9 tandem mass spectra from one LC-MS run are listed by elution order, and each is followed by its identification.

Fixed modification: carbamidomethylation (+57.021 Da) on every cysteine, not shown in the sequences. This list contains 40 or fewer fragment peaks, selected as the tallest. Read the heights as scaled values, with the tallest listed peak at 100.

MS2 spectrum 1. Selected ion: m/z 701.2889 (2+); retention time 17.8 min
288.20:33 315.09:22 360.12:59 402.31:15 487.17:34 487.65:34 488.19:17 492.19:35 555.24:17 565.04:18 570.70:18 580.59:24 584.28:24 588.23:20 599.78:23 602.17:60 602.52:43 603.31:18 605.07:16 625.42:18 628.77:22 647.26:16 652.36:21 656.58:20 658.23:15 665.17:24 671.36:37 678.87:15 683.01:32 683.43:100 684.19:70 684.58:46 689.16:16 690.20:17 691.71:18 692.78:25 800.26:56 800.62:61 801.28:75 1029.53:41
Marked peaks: 315.09: y3+ +PAK; 402.31: y4+ +S; 588.23: y6+ +GE; 800.62: y8+ +PD; 1029.53: y11+ +GGD; 487.17: b6+; 602.17: b7+ +D; 584.28: b7-H2O+
Top hit: AGEDGGDPDGESPAK (strong)

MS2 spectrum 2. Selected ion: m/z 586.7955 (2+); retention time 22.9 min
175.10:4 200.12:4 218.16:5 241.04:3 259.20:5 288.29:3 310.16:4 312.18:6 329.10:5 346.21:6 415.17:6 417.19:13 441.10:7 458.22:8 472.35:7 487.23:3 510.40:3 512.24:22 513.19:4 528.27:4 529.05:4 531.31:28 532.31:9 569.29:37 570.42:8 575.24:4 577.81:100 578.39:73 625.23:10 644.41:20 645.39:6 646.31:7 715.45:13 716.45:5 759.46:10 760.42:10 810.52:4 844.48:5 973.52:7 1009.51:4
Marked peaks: 218.16: y2+ +AK; 346.21: y3+ +Q; 417.19: y4+ +A; 531.31: y5+ +N; 644.41: y6+ +L; 715.45: y7+ +A; 844.48: y8+ +E; 973.52: y9+ +E; 487.23: y9++; 329.10: b3+ +QAE; 458.22: b4+ +E; 312.18: b3-NH3+; 441.10: b4-NH3+; 512.24: b5-NH3+; 625.23: b6-NH3+; 810.52: b8-NH3+; 1009.51: b10-NH3+; 577.81: p-H2O++; 513.19: b5-NH3+ iso1; 532.31: y5+ iso1; 645.39: y6+ iso1; 716.45: y7+ iso1
Top hit: QAEEALNAQAK (very strong)

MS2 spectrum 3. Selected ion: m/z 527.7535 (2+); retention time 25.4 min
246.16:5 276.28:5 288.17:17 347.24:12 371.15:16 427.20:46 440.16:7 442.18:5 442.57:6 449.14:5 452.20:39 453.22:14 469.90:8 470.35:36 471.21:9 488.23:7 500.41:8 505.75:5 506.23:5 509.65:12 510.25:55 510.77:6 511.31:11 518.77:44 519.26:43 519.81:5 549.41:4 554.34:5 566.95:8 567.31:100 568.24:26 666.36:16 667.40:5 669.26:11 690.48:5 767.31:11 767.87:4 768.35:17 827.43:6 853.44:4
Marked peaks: 276.28: y2+ +EK; 347.24: y3+ +A; 510.25: y4+ +Y; 567.31: y5+ +G; 666.36: y6+ +V; 767.31: y7+ +T; 288.17: b3+ +ESA; 488.23: b5+ +TV; 549.41: y5-H2O+; 371.15: b4-H2O+; 518.77: p-H2O++; 568.24: y5+ iso1; 667.40: y6+ iso1
Top hit: ESATVGYAEK (very strong)

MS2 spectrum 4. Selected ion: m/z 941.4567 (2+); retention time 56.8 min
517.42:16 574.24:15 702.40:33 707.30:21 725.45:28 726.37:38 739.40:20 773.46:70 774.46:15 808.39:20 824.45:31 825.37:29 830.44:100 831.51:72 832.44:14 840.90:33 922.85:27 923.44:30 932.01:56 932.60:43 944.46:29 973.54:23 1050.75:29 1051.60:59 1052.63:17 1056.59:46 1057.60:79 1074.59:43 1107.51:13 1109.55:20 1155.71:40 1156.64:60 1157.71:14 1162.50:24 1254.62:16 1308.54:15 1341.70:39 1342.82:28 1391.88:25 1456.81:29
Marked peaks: 574.24: y5+; 702.40: y6+ +Q; 773.46: y7+ +A; 973.54: y9+ +SL; 1074.59: y10+ +T; 1391.88: y13+ +STE; 808.39: b9+; 1109.55: b12+ +TSL; 1308.54: b14+ +AQ; 1162.50: b13-H2O+; 932.01: p-H2O++; 774.46: y7+ iso1
Top hit: SAGSSTSTETSLAQANTLR (strong)

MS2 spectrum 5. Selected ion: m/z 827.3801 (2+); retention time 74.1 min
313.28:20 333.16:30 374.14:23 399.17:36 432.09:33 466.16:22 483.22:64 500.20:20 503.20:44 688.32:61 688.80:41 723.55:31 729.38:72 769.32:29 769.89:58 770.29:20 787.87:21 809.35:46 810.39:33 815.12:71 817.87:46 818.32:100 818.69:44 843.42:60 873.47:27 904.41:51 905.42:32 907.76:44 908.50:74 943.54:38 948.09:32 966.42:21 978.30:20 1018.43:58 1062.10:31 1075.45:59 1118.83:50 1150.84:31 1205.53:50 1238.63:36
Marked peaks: 333.16: y3+ +SVK; 432.09: y4+ +V; 873.47: y8+; 1075.45: y10+ +SD; 1238.63: y11+ +Y; 978.30: b9-NH3+; 818.32: p-H2O++
Top hit: QDGDYSDDVNIVSVK (strong)

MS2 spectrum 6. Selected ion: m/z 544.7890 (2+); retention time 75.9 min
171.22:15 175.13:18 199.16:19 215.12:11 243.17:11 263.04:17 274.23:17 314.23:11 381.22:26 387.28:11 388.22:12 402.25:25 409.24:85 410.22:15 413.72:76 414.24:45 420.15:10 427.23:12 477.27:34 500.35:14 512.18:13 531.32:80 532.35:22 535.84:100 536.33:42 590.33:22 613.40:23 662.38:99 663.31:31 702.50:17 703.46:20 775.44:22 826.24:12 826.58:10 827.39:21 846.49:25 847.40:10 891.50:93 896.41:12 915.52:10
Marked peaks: 175.13: y1+ +R; 274.23: y2+ +V; 402.25: y3+ +Q; 531.32: y4+ +E; 662.38: y5+ +M; 775.44: y6+ +L; 388.22: y6++; 846.49: y7+ +A; 243.17: b2+ +EL; 314.23: b3+ +A; 427.23: b4+ +L; 409.24: b4-H2O+; 896.41: b8-H2O+; 215.12: a2+; 535.84: p-H2O++; 410.22: b4-H2O+ iso1; 532.35: y4+ iso1; 663.31: y5+ iso1; 847.40: y7+ iso1
Top hit: ELALMEQVR (very strong)

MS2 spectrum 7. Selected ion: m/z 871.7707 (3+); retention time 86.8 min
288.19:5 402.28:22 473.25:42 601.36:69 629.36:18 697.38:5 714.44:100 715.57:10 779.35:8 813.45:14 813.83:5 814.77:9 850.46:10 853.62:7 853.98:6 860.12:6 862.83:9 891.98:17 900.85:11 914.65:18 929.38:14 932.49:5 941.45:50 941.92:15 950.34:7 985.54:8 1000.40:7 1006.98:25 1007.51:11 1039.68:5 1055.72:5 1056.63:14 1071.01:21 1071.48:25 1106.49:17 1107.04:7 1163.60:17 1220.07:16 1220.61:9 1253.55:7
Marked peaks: 288.19: y2+ +IR; 402.28: y3+ +N; 473.25: y4+ +A; 601.36: y5+ +Q; 714.44: y6+ +L; 914.65: y8+ +TV; 985.54: y9+ +A; 1056.63: y10+ +A; 629.36: b7+; 779.35: b16++; 850.46: b18++ +AA; 900.85: b19++ +T; 950.34: b20++ +V; 1006.98: b21++ +L; 1071.48: b22++ +Q; 1106.49: b23++ +A; 1163.60: b24++ +N; 1220.07: b25++ +I; 697.38: y6-NH3+; 1039.68: y10-NH3+; 891.98: b19-H2O++; 941.45: b20-H2O++; 813.45: y7+ or a9+; 814.77: y24+++ or b17++; 715.57: y6+ iso1
Top hit: ATADAAKPDENSSEAVAATVLQANIR (strong)

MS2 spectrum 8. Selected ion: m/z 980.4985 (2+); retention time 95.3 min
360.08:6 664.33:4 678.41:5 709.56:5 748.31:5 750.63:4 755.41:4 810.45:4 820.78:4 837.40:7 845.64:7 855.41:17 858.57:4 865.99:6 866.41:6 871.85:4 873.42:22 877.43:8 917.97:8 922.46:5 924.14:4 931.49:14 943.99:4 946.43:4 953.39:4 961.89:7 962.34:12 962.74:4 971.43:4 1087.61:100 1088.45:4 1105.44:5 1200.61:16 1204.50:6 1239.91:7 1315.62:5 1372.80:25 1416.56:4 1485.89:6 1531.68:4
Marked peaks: 664.33: y6+; 877.43: y9+ +GGV; 1087.61: y11+ +PL; 1200.61: y12+ +I; 1315.62: y13+ +D; 1372.80: y14+ +G; 1485.89: y15+ +L; 873.42: b10+; 855.41: b10-H2O+; 971.43: p-H2O++; 1088.45: y11+ iso1
Top hit: SSGGVSLGDIPLGGVDTSVSR (strong)

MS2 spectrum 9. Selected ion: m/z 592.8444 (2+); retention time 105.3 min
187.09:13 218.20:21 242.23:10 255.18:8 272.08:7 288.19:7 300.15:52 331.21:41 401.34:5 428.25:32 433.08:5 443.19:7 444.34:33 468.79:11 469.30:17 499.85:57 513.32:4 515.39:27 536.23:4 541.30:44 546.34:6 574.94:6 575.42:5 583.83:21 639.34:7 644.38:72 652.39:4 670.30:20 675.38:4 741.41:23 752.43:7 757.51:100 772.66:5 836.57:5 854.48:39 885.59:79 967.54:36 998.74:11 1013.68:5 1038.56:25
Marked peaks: 218.20: y2+ +AK; 331.21: y3+ +L; 444.34: y4+ +L; 515.39: y5+ +A; 644.38: y6+ +E; 757.51: y7+ +L; 885.59: y8+ +Q; 998.74: y9+ +L; 499.85: y9++; 187.09: b2+ +DA; 300.15: b3+ +L; 428.25: b4+ +Q; 541.30: b5+ +L; 670.30: b6+ +E; 741.41: b7+ +A; 854.48: b8+ +L; 967.54: b9+ +L; 1038.56: b10+ +A; 652.39: b6-H2O+; 836.57: b8-H2O+; 272.08: a3+; 513.32: a5+; 583.83: p-H2O++
Top hit: DALQLEALLAK (very strong)

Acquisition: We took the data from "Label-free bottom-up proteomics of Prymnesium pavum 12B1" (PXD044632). The biological material was derived from Prymnesium parvum. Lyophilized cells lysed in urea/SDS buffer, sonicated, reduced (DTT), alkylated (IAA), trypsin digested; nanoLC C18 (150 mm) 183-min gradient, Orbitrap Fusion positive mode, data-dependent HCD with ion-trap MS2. Sample details: strain: 12B1; material: lyophilized cell pellet; extract: tryptic peptides (urea/SDS lysate). Digestion: trypsin. Spectra from Orbitrap Fusion, fragmentation method CID. The fragment scans are low resolution (about ±0.5 m/z).